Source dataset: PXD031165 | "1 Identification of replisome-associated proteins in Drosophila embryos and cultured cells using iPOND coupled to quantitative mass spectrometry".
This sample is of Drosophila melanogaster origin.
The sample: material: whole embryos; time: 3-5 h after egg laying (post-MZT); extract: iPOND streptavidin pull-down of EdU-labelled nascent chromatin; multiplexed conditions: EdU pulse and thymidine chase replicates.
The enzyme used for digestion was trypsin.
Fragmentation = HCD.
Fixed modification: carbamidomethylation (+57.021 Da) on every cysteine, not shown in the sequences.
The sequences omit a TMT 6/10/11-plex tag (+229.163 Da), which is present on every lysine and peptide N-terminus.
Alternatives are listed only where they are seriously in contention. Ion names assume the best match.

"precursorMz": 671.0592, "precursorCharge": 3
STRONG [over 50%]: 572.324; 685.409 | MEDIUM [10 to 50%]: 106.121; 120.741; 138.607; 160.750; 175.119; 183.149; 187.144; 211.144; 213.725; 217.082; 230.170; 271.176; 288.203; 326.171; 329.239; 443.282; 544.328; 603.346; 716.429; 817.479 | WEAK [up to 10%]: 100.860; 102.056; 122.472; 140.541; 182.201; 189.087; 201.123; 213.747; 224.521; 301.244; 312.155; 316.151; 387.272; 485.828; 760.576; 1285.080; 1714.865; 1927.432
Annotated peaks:
| m/z | ion |
|---|---|
| 175.119 | y1 +R |
| 288.203 | y2 +L |
| 387.272 | y3 +V |
| 603.346 | y5 +SE |
| 716.429 | y6 +L |
| 817.479 | y7 +T |
| 329.239 | b1 +V |
| 443.282 | b2 +N |
| 572.324 | b3 +E |
| 685.409 | b4 +L |
| 271.176 | y2-NH3 |
| 301.244 | a1 |
| 544.328 | a3 |
| 183.149 | internal LP-CO |
| 189.087 | internal SE-CO |
| 201.123 | internal LS |
| 211.144 | internal LP |
| 217.082 | internal SE |
| 316.151 | internal SEV |
| 326.171 | internal PLD |
| 102.056 | immonium E |
| 230.170 | cleaved tag |
Top hit: VNELPLDALTLSEVLR
Confidence: 0.99
Modifications: only the fixed ones
Error: -0.3 ppm
Matched intensity: 72%
Bonds covered: 10 of 15
Source protein: ATP-dependent chromatin assembly factor large subunit (Acf, Q9V9T4)
Species: Drosophila melanogaster
Neutral mass: 2010.156 Da
Order not fixed by the main ion series: P5-L9, S12-E13